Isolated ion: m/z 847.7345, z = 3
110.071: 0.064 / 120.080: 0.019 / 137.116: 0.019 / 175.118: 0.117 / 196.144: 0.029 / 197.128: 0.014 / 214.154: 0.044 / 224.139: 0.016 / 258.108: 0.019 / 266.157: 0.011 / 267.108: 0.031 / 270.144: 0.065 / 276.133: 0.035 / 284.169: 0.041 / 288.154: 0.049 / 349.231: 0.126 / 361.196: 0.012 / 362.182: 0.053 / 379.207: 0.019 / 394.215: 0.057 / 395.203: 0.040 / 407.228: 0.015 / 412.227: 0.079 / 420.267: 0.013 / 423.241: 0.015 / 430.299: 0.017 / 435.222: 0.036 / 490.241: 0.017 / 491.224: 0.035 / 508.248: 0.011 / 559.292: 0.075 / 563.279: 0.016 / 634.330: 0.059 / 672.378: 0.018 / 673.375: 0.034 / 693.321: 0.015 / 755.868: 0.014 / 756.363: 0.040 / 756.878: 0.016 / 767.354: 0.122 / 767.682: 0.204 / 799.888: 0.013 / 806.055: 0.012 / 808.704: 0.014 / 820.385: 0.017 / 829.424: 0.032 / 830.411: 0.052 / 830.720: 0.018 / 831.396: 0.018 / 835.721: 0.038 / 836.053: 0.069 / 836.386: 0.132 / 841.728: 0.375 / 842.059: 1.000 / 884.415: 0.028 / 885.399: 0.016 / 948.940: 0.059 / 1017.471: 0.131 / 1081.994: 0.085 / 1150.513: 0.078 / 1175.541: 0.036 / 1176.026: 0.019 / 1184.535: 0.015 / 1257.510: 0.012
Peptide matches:
1) QIHEHEQENELREQMSGYKR (confidence 99%)
PTMs: none
Matched intensity: 66%
Bond coverage: 10 of 19
Measured neutral mass: 2540.182 Da
Peak assignments:
110.071: 0.064 (imm. H) / 120.080: 0.019 (?) / 137.116: 0.019 (?) / 175.118: 0.117 (y1) / 196.144: 0.029 (?) / 197.128: 0.014 (?) / 214.154: 0.044 (a2) / 224.139: 0.016 (b2-H2O) / 258.108: 0.019 (int. EQ) / 266.157: 0.011 (?) / 267.108: 0.031 (int. HE) / 270.144: 0.065 (?) / 276.133: 0.035 (?) / 284.169: 0.041 (?) / 288.154: 0.049 (?) / 349.231: 0.126 (?) / 361.196: 0.012 (b3-H2O) / 362.182: 0.053 (b3-NH3) / 379.207: 0.019 (b3) / 394.215: 0.057 (?) / 395.203: 0.040 (?) / 407.228: 0.015 (?) / 412.227: 0.079 (?) / 420.267: 0.013 (?) / 423.241: 0.015 (?) / 430.299: 0.017 (?) / 435.222: 0.036 (y7++) / 490.241: 0.017 (b4-H2O) / 491.224: 0.035 (b4-NH3) / 508.248: 0.011 (b4) / 559.292: 0.075 (?) / 563.279: 0.016 (?) / 634.330: 0.059 (y10++) / 672.378: 0.018 (?) / 673.375: 0.034 (?) / 693.321: 0.015 (?) / 755.868: 0.014 (y12++) / 756.363: 0.040 (?) / 756.878: 0.016 (?) / 767.354: 0.122 (y18+++) / 767.682: 0.204 (y18+++ isotope) / 799.888: 0.013 (?) / 806.055: 0.012 (?) / 808.704: 0.014 (?) / 820.385: 0.017 (y13++) / 829.424: 0.032 (?) / 830.411: 0.052 (?) / 830.720: 0.018 (?) / 831.396: 0.018 (?) / 835.721: 0.038 (?) / 836.053: 0.069 (?) / 836.386: 0.132 (?) / 841.728: 0.375 (prec-H2O+++) / 842.059: 1.000 (prec-NH3+++) / 884.415: 0.028 (y14++) / 885.399: 0.016 (?) / 948.940: 0.059 (y15++) / 1017.471: 0.131 (y16++) / 1081.994: 0.085 (y17++) / 1150.513: 0.078 (y18++) / 1175.541: 0.036 (?) / 1176.026: 0.019 (?) / 1184.535: 0.015 (?) / 1257.510: 0.012 (b10-NH3)

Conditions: Sampled organism(s): Homo sapiens. Proteolysis: trypsin. The experiment used HCD for fragmentation.